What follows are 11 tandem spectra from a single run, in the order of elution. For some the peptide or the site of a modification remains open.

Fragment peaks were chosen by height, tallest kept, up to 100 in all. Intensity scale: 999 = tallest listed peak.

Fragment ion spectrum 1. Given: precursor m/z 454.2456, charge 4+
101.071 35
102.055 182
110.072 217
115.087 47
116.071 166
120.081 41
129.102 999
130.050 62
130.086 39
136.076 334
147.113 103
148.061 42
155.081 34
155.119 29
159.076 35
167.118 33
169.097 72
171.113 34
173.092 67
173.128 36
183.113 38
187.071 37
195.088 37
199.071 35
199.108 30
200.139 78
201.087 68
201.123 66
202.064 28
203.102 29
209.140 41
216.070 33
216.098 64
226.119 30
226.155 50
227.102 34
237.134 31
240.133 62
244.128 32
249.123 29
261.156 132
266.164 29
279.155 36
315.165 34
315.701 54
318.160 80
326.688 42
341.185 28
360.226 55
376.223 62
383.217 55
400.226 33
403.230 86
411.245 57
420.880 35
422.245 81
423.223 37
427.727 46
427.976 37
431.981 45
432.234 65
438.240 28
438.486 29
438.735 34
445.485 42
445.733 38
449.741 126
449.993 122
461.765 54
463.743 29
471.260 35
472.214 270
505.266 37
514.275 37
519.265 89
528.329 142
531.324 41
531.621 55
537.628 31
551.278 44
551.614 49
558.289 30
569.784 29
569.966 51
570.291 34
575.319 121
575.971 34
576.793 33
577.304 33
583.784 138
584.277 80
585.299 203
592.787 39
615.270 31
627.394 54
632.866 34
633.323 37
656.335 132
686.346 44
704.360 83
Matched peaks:
* 403.230 = y4
* 531.324 = y5 +K
* 266.164 = y5²⁺
* 315.701 = y6²⁺ +V
* 463.743 = b7²⁺
* 592.787 = b9²⁺ +EE
* 537.628 = b13³⁺
* 187.071 = y2-NH3
* 315.165 = y3-NH3
* 519.265 = b8-H2O²⁺
* 583.784 = b9-H2O²⁺
* 584.277 = b9-NH3²⁺
* 633.323 = b10-H2O²⁺
* 102.055 = a1
* 249.123 = a2
* 449.741 = precursor-H2O⁴⁺
* 449.993 = precursor-NH3⁴⁺
* 110.072 = H immonium
* 120.081 = F immonium
Ranking:
#1 EFKRHVEEEVKAKNA (probable)
Elemental formula: C79H128N24O25
Intensity explained: 20%
Looks chimeric with: ERADIAESQVNK (3+, m/z 453.90): y1 147.113, y2 261.156, y3 360.226, b4 472.214, b5 585.299, b6 656.335, y6 704.360

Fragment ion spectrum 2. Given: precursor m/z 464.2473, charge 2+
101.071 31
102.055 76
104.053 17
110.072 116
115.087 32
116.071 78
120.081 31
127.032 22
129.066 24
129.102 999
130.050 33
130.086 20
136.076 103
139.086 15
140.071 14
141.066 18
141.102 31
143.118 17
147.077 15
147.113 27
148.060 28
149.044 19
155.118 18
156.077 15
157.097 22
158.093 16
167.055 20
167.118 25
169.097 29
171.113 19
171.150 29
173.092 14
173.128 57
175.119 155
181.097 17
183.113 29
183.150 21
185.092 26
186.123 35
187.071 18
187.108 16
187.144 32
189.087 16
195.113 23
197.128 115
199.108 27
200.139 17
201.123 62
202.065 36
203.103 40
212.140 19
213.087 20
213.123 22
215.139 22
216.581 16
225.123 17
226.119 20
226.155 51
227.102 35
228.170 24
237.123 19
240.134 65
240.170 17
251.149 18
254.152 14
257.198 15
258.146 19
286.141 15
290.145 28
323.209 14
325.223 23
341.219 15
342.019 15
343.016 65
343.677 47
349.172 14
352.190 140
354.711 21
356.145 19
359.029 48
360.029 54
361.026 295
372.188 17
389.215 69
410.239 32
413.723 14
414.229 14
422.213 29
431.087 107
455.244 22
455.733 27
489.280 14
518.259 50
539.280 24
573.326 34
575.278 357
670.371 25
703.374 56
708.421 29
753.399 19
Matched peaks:
* 175.119 = y1 +R
* 290.145 = y2 +D
* 389.215 = y3 +V
* 518.259 = y4 +E
* 575.278 = y5 +G
* 703.374 = y6 +K
* 352.190 = y6²⁺
* 225.123 = b2 +(-17.03)-QI
* 410.239 = b4 +KG
* 539.280 = b5 +E
* 158.093 = y1-NH3
* 372.188 = y3-NH3
* 343.677 = y6-NH3²⁺
* 197.128 = a2
* 325.223 = a3
* 455.244 = precursor-H2O²⁺
* 455.733 = precursor-NH3²⁺
* 286.141 = int(GEV)
* 101.071 = Q immonium
* 102.055 = E immonium
Ranking:
#1 (-17.03)-QIKGEVDR (probable)
Elemental formula: C39H66N12O14
Intensity explained: 27%

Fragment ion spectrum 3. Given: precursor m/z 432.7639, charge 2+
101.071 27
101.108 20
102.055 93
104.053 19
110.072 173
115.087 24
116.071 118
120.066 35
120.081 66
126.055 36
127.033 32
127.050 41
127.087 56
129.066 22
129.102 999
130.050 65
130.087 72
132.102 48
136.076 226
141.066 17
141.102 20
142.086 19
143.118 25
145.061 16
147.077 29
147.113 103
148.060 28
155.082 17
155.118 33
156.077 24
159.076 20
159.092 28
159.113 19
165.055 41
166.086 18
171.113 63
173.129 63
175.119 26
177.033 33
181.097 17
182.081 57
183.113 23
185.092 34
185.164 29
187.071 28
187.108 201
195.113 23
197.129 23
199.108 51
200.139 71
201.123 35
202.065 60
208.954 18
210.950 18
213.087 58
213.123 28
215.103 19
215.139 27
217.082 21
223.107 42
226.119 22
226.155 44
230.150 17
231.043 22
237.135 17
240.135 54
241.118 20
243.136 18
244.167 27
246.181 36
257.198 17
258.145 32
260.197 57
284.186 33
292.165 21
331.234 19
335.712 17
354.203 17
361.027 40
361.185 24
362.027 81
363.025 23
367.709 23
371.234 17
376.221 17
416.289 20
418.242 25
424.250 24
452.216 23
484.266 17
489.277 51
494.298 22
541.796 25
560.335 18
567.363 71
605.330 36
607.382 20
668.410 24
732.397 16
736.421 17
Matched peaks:
* 132.102 = y1 +L
* 260.197 = y2 +K
* 331.234 = y3 +A
* 494.298 = y4 +Y
* 607.382 = y5 +I
* 736.421 = y6 +E
* 258.145 = b2 +KE
* 605.330 = b5 +IYA
* 240.135 = b2-H2O
* 241.118 = b2-NH3
* 354.203 = b3-NH3
* 101.108 = a1
* 230.150 = a2
* 424.250 = precursor-NH3²⁺
* 102.055 = E immonium
* 136.076 = Y immonium
Ranking:
#1 KEIYAKL (probable)
Elemental formula: C41H69N9O11
Intensity explained: 15%

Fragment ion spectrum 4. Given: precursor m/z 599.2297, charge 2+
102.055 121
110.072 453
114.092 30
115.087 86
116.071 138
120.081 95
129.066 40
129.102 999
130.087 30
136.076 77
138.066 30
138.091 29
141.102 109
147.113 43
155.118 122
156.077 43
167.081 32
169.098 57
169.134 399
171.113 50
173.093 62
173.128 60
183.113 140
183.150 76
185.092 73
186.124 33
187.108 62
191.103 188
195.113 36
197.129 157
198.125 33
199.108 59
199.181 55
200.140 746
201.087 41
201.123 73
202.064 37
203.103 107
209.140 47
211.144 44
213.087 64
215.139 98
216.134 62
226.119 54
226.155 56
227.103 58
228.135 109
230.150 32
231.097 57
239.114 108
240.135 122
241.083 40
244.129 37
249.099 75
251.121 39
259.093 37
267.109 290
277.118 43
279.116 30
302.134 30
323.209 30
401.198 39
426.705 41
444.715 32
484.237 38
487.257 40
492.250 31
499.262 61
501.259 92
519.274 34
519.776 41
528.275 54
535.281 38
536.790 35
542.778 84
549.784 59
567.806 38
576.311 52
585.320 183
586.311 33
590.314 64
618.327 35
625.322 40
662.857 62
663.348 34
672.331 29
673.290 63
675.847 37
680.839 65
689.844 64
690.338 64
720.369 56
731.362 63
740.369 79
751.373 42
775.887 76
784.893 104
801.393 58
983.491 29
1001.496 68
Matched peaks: -
Ranking: unidentified

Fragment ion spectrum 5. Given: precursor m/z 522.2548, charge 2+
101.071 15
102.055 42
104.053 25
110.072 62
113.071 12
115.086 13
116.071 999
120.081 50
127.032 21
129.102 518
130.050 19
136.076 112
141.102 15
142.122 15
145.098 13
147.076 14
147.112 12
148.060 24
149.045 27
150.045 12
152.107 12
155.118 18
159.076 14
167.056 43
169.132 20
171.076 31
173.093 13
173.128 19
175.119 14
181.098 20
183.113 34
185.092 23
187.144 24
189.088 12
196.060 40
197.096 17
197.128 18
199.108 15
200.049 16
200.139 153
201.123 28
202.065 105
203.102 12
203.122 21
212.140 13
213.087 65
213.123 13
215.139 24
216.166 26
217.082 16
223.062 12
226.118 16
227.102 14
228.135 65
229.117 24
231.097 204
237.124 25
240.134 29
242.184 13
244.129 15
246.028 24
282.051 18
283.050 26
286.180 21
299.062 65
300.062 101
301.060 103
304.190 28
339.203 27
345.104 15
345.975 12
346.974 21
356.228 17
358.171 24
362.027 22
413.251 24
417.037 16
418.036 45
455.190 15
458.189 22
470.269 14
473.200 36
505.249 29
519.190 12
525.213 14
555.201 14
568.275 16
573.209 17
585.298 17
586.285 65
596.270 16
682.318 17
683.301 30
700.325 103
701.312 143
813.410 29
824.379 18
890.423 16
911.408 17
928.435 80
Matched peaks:
* 116.071 = y1 +P
* 231.097 = y2 +D
* 228.135 = b2 +NL
* 356.228 = b3 +K
* 413.251 = b4 +G
* 470.269 = b5 +G
* 585.298 = b6 +D
* 700.325 = b7 +D
* 813.410 = b8 +L
* 928.435 = b9 +D
* 213.087 = y2-H2O
* 339.203 = b3-NH3
* 568.275 = b6-NH3
* 682.318 = b7-H2O
* 683.301 = b7-NH3
* 911.408 = b9-NH3
* 200.139 = a2
* 201.123 = int(DL-CO)
* 229.117 = int(DL)
* 242.184 = int(LK)
* 345.104 = int(GGDD)
* 358.171 = int(KGGD)
Ranking:
#1 NLKGGDDLDP (secure)
Elemental formula: C43H70N12O18
Intensity explained: 42%

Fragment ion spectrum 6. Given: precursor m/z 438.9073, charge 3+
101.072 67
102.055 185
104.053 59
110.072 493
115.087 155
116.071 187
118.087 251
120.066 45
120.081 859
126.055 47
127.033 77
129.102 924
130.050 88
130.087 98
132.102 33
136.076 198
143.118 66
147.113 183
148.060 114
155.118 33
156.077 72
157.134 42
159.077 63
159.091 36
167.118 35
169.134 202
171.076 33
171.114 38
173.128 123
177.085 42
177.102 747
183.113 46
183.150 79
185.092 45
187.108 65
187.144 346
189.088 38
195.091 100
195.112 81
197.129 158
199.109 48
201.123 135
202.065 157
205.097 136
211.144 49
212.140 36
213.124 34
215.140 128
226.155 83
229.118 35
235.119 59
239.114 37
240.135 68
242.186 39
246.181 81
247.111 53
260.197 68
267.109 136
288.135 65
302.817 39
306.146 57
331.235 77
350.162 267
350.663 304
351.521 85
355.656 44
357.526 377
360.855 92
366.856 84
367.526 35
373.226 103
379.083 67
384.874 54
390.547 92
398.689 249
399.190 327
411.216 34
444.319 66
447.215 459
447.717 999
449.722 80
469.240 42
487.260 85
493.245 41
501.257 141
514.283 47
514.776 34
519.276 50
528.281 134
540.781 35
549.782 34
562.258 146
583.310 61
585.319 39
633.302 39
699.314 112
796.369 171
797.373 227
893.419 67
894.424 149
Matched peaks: -
Ranking: unassigned
Several fragments fit a peptide of similar m/z: GFTLPPHNSRGE (3+, m/z 437.89): y1 148.060, b2 205.097, b3 306.146, y5 562.258, y6 699.314, y7 796.369, y8 893.419

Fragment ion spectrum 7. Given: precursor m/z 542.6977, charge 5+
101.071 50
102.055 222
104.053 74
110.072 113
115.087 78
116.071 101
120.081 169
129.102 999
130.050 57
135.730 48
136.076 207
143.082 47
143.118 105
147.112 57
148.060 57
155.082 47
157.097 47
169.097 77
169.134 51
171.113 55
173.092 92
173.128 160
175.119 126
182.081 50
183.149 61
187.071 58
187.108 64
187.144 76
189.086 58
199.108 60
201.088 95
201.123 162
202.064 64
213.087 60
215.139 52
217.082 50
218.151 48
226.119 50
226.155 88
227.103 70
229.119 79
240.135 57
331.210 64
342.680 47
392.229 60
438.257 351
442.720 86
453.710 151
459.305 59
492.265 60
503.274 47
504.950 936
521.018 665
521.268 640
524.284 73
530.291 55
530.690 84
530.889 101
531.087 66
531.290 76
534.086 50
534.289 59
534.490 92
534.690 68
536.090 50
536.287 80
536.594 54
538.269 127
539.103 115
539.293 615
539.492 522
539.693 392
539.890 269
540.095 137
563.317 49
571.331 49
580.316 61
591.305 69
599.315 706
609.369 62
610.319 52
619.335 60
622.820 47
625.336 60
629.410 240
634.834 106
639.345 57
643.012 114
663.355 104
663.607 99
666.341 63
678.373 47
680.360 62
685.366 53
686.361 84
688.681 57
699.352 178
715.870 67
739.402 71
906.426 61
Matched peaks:
* 175.119 = y1 +R
* 331.210 = y3 +GV
* 459.305 = y4 +K
* 629.410 = y6 +AV
* 438.257 = y12³⁺
* 504.950 = y14³⁺ +AE
* 619.335 = y17³⁺ +EVD
* 643.012 = y18³⁺ +A
* 392.229 = b6²⁺
* 492.265 = b8²⁺ +AE
* 599.315 = b10²⁺ +VD
* 634.834 = b11²⁺ +A
* 699.352 = b12²⁺ +E
* 120.081 = b2-NH3²⁺
* 539.293 = precursor-NH3⁵⁺
* 101.071 = Q immonium
* 102.055 = E immonium
* 539.492 = precursor-NH3⁵⁺ iso1
* 539.693 = precursor-NH3⁵⁺ iso2
* 539.890 = precursor-NH3⁵⁺ iso3
Ranking:
#1 RVRELEAEVDAEQRRGADAVKGVR (probable)
Elemental formula: C111H193N41O38
Intensity explained: 40%

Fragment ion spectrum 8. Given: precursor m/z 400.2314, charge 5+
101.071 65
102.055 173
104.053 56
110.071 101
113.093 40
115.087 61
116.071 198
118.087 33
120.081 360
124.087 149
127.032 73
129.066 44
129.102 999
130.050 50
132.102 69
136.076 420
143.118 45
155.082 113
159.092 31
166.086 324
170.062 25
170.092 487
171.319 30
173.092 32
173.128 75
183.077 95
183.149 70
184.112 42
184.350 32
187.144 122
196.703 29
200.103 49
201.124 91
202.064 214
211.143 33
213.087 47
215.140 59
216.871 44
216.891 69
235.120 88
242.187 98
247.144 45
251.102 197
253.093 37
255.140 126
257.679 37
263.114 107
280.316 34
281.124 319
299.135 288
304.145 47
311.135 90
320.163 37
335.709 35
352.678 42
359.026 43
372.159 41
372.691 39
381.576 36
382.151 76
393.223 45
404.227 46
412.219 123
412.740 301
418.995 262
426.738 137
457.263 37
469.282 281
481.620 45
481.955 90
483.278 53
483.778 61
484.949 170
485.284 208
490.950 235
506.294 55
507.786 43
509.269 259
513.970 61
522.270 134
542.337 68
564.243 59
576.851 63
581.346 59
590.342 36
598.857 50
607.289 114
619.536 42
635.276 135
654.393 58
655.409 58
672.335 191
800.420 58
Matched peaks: -
Ranking: unassigned

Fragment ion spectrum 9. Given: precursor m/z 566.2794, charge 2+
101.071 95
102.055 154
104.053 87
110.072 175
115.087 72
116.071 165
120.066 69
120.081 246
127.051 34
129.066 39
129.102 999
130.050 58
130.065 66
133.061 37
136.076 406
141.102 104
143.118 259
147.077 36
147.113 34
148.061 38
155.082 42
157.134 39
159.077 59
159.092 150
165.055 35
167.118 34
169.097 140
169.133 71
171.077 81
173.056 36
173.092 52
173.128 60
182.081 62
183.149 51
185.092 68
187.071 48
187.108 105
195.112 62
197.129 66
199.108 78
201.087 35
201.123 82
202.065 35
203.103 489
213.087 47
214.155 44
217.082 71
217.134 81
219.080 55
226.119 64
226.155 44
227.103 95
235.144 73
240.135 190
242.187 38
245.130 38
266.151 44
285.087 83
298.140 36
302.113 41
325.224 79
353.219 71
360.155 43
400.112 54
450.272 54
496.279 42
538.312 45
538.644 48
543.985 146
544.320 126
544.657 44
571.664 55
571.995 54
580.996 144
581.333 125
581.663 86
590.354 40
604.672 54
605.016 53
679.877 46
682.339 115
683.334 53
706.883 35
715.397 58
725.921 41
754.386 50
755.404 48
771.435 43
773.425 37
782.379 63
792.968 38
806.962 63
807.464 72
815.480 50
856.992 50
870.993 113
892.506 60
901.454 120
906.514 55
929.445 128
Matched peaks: -
Ranking: unidentified

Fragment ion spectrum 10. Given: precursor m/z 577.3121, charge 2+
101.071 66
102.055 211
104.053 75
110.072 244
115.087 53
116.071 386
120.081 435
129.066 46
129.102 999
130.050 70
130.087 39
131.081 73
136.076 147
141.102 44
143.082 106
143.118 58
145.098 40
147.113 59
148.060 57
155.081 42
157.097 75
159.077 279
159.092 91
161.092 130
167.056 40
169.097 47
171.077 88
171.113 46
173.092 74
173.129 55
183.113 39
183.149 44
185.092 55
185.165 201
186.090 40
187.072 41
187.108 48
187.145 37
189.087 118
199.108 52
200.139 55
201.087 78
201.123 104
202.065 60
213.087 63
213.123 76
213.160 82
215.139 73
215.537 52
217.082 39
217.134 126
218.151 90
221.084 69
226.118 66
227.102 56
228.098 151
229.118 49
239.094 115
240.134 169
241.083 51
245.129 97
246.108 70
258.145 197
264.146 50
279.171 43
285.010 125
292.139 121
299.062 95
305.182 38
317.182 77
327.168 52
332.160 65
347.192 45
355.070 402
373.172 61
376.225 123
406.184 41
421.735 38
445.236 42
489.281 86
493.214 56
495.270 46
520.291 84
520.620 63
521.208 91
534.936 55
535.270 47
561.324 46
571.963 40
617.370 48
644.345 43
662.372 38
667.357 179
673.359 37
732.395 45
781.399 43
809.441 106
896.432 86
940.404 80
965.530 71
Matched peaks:
* 218.151 = y2 +KA
* 347.192 = y3 +E
* 561.324 = y5 +TI
* 662.372 = y6 +T
* 809.441 = y7 +F
* 965.530 = y9 +GV
* 189.087 = b2 +ST
* 246.108 = b3 +G
* 200.139 = y2-H2O
* 201.123 = y2-NH3
* 171.077 = b2-H2O
* 228.098 = b3-H2O
* 327.168 = b4-H2O
* 161.092 = a2
* 102.055 = E immonium
* 120.081 = F immonium
Ranking:
#1 STGVFTTIEKA (probable)
Elemental formula: C51H84N12O18
Intensity explained: 19%

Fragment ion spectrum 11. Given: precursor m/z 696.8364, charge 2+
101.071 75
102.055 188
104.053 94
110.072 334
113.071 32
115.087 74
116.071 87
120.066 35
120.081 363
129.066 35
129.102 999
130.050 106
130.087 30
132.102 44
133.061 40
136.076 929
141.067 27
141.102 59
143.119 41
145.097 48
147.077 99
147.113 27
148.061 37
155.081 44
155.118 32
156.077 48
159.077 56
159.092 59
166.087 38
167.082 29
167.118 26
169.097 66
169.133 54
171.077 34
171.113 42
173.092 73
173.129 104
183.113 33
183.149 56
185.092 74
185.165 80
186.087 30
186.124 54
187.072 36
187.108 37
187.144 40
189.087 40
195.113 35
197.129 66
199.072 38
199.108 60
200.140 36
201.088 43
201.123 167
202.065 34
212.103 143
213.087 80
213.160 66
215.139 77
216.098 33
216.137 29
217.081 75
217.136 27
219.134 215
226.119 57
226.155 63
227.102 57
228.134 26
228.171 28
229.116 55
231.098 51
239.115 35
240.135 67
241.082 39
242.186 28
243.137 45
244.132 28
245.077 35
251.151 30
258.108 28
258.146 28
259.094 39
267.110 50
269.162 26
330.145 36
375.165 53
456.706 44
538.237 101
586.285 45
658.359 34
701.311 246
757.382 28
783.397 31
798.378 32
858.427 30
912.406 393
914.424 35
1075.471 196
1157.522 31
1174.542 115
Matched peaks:
* 219.134 = y2 +LS
* 186.124 = b2 +KG
* 586.285 = b6
* 701.311 = b7 +D
* 912.406 = b9 +PN
* 456.706 = b9²⁺
* 1075.471 = b10 +Y
* 538.237 = b10²⁺
* 1174.542 = b11 +V
* 201.123 = y2-H2O
* 169.097 = b2-NH3
* 226.119 = b3-NH3
* 1157.522 = b11-NH3
* 375.165 = int(PNY)
* 136.076 = Y immonium
Ranking:
#1 KGGDDLDPNYVLS (probable)
Elemental formula: C60H93N15O23
Intensity explained: 32%

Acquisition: Organism of origin: Siniperca chuatsi. Fish homogenised in 0.01 M HCl, ethanol precipitation of protein, desalting, lyophilisation, Oasis HLB and MCX cleanup; Easy-nLC 1200 C18 90 min gradient, Q Exactive HF-X positive mode, m/z 350-1500, data-dependent top-20 MS/MS. No digest: the peptides were measured without adding a protease. Acquired with HCD fragmentation.